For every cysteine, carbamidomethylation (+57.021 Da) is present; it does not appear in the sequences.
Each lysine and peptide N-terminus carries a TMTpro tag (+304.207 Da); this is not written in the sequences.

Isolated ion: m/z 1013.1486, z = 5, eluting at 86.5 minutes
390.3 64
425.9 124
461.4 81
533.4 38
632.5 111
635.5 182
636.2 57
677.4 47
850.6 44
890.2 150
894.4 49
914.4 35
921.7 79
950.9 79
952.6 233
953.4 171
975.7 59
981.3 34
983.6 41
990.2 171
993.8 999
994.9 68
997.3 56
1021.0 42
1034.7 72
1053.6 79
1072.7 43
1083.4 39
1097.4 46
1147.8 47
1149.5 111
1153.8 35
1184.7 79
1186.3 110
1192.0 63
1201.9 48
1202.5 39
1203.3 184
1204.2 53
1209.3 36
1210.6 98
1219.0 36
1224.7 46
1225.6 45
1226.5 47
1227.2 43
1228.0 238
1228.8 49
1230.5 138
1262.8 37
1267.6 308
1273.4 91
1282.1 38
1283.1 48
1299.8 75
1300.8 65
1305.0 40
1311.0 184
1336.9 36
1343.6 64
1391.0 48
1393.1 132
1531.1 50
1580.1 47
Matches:
* GGNVFAALIQDQS(+79.97)EEEEEEEKHPPKPAKPEK (75%)
* none of these (25%)
Neutral mass: 5060.707 Da
Ions assigned:
425.9 → b6++
461.4 → b7++
533.4 → b3
632.5 → b4
677.4 → y3
850.6 → b6
921.7 → b7
952.6 → y9++
993.8 → prec-H3PO4^5
1034.7 → b8
1147.8 → b9
1149.5 → y19-H3PO4+++
1230.5 → b19++ or y21-H3PO4+++
1273.4 → y22-H3PO4+++
1311.0 → y23-H3PO4+++
1391.0 → b11
1531.1 → b22-H3PO4++

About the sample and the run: Source species: Homo sapiens. Sample details: strain: Ramos; material: cells. The peptides result from digestion with trypsin. Precursors were fragmented using CID. Fragment tolerance: 0.5 m/z.